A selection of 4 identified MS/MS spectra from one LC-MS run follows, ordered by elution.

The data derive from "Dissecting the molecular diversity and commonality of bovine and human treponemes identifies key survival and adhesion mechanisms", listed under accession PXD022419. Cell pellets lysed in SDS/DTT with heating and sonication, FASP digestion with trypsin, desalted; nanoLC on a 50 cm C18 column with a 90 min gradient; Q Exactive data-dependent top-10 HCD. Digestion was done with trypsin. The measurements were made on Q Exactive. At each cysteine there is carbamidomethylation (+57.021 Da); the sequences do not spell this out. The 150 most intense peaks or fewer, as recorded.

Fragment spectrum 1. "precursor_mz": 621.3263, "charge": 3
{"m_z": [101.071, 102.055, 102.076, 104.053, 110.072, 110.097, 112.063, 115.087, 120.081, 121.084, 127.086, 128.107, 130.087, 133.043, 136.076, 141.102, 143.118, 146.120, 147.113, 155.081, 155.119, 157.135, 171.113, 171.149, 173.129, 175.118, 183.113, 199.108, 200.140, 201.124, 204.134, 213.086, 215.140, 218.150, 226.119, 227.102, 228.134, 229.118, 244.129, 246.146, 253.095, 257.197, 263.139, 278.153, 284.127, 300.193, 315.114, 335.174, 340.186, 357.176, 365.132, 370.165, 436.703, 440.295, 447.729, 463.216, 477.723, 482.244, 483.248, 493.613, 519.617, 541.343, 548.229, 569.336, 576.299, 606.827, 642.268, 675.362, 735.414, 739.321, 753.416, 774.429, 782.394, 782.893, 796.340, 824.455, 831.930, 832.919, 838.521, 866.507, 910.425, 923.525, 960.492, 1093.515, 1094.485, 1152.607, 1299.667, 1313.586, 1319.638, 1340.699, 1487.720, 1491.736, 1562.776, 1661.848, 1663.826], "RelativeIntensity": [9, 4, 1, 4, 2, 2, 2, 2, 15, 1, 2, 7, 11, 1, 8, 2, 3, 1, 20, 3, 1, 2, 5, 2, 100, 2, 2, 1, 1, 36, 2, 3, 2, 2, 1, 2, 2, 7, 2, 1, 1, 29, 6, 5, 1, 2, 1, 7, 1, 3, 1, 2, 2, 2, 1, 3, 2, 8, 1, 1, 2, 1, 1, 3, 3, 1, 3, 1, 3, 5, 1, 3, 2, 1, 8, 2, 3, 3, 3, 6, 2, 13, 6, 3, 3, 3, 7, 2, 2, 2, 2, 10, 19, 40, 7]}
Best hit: TVVALREPSLGPCFGMK
Estimated confidence: 0.99
Modifications: only the fixed ones
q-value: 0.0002
Measured neutral mass: 1860.957 Da
Matched peaks: 102.055 is imm. E, 104.053 is imm. M, 120.081 is imm. F, 121.084 is imm. F isotope, 127.086 is internal GP-CO, 130.087 is y1-NH3, 133.043 is imm. C(cam), 143.118 is internal VA-CO, 147.113 is y1, 155.081 is internal GP, 171.113 is internal VA, 173.129 is a2, 183.113 is b2-H2O, 199.108 is internal EP-CO, 201.124 is b2, 227.102 is internal EP, 278.153 is y2, 300.193 is b3, 315.114 is internal GPC, 335.174 is y3, 370.165 is y6^2+, 440.295 is internal VALR, 482.244 is y4, 483.248 is y4 isotope, 642.268 is y5, 739.321 is y6, 796.340 is y7, 866.507 is b8, 1093.515 is y10, 1491.736 is y13, 1562.776 is y14, 1661.848 is y15

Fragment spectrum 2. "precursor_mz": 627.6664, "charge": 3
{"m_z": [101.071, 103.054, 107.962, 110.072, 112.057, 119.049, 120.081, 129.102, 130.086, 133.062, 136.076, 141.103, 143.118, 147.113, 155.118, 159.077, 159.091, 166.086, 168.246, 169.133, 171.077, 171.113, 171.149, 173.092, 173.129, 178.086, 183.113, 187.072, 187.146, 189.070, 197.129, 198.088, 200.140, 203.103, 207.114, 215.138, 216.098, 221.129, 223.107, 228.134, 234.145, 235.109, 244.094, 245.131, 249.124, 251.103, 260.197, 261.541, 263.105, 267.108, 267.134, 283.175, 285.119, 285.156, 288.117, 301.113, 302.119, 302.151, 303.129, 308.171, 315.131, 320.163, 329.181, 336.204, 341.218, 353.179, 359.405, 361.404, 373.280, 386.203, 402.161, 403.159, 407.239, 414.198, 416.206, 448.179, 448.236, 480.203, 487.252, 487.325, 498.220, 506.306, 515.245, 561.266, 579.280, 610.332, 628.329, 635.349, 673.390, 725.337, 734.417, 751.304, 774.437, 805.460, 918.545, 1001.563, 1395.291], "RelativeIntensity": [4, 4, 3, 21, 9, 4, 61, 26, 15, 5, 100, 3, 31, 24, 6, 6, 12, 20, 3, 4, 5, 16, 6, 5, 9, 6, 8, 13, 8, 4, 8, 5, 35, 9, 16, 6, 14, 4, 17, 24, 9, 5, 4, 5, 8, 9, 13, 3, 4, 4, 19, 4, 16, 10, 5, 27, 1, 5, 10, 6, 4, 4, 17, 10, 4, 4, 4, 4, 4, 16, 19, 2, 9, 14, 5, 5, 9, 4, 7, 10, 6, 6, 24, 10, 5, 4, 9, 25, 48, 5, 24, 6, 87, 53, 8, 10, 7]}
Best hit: YSNTLMGINITGENLLK
Estimated confidence: 0.99
Modifications: none
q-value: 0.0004
Measured neutral mass: 1879.977 Da
Matched peaks: 129.102 is y1-H2O, 130.086 is y1-NH3, 136.076 is imm. Y, 147.113 is y1, 187.146 is y3^2+, 223.107 is a2, 251.103 is b2, 260.197 is y2, 285.119 is internal SNT-H2O, 285.156 is internal GIN, 288.117 is internal TGE, 301.113 is internal GEN, 302.119 is internal GEN isotope, 302.151 is internal LMG, 303.129 is internal SNT, 329.181 is internal NTL, 341.218 is internal INI, 373.280 is y3, 386.203 is internal NITG, 402.161 is internal TGEN, 414.198 is internal GENL, 448.179 is b4-H2O, 487.325 is y4, 561.266 is b5-H2O, 579.280 is b5, 673.390 is y6, 774.437 is y7, 1001.563 is y9

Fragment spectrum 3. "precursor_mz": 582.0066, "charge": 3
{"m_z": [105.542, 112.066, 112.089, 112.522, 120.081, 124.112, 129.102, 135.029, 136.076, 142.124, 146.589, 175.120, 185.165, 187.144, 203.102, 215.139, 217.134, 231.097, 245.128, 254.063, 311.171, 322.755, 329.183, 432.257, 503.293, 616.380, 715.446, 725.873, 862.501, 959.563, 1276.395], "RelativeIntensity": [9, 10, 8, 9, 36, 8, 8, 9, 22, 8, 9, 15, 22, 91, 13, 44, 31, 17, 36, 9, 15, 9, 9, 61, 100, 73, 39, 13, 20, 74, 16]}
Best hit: TLTELNIPFVLAGSIR
Estimated confidence: 0.99
Modifications: none
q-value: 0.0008
Measured neutral mass: 1742.998 Da
Matched peaks: 120.081 is imm. F, 175.120 is y1, 187.144 is a2, 203.102 is internal TE-CO, 215.139 is b2, 217.134 is internal PF-CO, 231.097 is internal TE, 245.128 is internal PF, 329.183 is internal LAGS, 432.257 is y4, 503.293 is y5, 616.380 is y6, 715.446 is y7, 862.501 is y8, 959.563 is y9

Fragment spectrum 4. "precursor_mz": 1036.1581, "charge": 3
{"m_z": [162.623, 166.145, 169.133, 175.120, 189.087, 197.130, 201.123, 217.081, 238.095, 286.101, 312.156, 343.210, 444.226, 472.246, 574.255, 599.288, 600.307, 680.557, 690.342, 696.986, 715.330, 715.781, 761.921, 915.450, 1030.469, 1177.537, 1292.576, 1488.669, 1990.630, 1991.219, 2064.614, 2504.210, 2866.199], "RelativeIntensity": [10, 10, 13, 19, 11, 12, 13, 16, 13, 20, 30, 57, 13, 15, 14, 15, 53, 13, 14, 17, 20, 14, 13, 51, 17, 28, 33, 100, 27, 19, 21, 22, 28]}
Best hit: TDSVSDLVACIGIADTPVDFDSLDQEPAR
Estimated confidence: 0.90
Modifications: only the fixed ones
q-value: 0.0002
Measured neutral mass: 3105.452 Da
Matched peaks: 169.133 is internal PV-CO, 175.120 is y1, 189.087 is a2, 197.130 is internal PV, 201.123 is internal SL, 217.081 is b2, 286.101 is b3-H2O, 312.156 is internal PVD, 343.210 is y3, 444.226 is internal LVAC, 472.246 is y4, 600.307 is y5, 715.330 is y6, 915.450 is y8, 1030.469 is y9, 1177.537 is y10, 1292.576 is y11, 1488.669 is y13